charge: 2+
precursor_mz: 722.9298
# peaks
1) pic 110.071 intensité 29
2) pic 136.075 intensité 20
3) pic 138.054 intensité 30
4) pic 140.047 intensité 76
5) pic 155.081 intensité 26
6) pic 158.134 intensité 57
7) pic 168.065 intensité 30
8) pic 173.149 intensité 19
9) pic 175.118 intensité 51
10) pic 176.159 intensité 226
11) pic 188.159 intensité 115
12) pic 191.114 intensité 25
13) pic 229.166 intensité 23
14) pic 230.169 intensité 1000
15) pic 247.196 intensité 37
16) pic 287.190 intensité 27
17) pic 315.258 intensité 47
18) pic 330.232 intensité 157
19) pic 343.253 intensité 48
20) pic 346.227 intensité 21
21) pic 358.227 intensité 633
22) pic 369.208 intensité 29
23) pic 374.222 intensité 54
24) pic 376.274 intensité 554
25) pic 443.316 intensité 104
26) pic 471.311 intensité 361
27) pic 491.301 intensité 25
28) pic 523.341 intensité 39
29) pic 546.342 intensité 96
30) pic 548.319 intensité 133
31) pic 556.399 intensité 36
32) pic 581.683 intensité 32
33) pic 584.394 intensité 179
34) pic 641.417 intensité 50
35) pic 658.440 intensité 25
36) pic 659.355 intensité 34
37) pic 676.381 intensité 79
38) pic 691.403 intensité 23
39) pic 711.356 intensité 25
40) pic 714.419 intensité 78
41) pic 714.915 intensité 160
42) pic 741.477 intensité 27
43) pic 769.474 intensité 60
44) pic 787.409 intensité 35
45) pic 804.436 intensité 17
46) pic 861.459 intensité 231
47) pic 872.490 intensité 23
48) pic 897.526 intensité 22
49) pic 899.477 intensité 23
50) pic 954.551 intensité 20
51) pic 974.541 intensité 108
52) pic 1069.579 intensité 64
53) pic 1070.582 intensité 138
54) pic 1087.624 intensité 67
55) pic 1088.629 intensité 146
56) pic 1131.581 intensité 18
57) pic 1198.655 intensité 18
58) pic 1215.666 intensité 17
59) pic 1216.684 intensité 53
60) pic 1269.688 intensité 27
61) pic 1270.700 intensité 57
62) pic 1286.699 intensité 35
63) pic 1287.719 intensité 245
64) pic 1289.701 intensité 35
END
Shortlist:
1) (tmt)-QIIGQQGDK(tmt)	0.99
Modified residues: a TMT 6/10/11-plex tag on the N-terminus and a TMT 6/10/11-plex tag on K9
Calculated monoisotopic mass: 1443.8451 Da
Error: -0.1 ppm
Matched intensity: 65%
Backbone bonds with an ion: 8 of 8
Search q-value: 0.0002
Taxon: Nematostella vectensis
Order not shown by the fragments: none
Marked peaks: tag ion = 230.169; a1 = 330.232; b1 = 358.227; y1 = 376.274; a2 = 443.316; b2 = 471.311; y2 = 491.301; y3 = 548.319; a3 = 556.399; b3 = 584.394; b4 = 641.417; y4-NH3 = 659.355; y4 = 676.381; precursor-NH3 2+ = 714.419; a5 = 741.477; b5 = 769.474; y5-NH3 = 787.409; y5 = 804.436; y6 = 861.459; b6 = 897.526; b7 = 954.551; y7 = 974.541; b8 = 1069.579; y8 = 1087.624

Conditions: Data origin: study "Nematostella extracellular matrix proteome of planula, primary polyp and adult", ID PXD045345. The sample material stems from Nematostella vectensis. Conditions of this sample: material: decellularized mesoglea (extracellular matrix). The protease here was trypsin. What were the spectra measured on? Q Exactive.